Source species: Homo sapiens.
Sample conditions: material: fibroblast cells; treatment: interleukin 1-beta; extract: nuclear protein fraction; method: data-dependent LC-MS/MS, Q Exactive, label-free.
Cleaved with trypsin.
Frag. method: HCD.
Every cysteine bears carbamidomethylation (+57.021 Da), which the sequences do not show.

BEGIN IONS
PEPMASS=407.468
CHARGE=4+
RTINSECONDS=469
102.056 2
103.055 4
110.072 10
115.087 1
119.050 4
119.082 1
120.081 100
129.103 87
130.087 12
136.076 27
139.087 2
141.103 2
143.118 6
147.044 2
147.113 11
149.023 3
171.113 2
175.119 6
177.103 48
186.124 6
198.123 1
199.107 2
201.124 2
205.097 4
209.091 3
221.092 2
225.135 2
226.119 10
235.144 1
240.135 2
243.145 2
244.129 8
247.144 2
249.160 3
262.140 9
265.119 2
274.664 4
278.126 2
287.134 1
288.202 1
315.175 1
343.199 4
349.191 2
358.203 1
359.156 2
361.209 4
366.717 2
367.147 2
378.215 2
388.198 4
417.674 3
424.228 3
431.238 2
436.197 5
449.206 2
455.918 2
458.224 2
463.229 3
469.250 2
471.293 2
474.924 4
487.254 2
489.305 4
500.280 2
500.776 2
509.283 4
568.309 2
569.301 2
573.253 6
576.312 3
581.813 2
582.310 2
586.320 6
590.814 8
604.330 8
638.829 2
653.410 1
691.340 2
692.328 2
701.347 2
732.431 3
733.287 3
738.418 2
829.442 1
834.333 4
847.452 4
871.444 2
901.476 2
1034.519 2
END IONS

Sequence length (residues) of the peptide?
It contains 15 residues.

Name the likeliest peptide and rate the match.
1) GFGGKYGIDKDKVDK (prob. 99%)

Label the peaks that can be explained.
147.113 y(1); 262.140 y(2); 361.209 y(3); 489.305 y(4); 604.330 y(5); 732.431 y(6); 366.717 y(6)++; 847.452 y(7); 424.228 y(7)++; 509.283 y(9)++; 590.814 y(10)++; 474.924 y(13)+++; 205.097 b(2); 129.103 y(1)-H2O; 130.087 y(1)-NH3; 244.129 y(2)-H2O; 343.199 y(3)-H2O; 471.293 y(4)-H2O; 586.320 y(5)-H2O; 358.203 y(6)-NH3++; 829.442 y(7)-H2O; 500.280 y(9)-H2O++; 581.813 y(10)-H2O++; 177.103 a(2); 143.118 int(GI-CO); 171.113 int(GI); 186.124 int(GK); 221.092 int(YG); 243.145 int(GGK); 359.156 int(DKD); 449.206 int(YGID); 458.224 int(DKVD); 487.254 int(DKDK); 120.081 F immonium; 136.076 Y immonium; 582.310 y(10)-H2O++ M+1

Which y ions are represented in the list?
y1, y2, y3, y4, y5, y6, y7, y9, y10 and y13.

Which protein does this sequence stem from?
Src substrate cortactin (CTTN, Q14247), residues 194 to 208.

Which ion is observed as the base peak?
What appears at m/z 120.081 is F immonium, namely the immonium ion of phenylalanine.

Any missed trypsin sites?
It contains 3, located after K5, K10 and K12.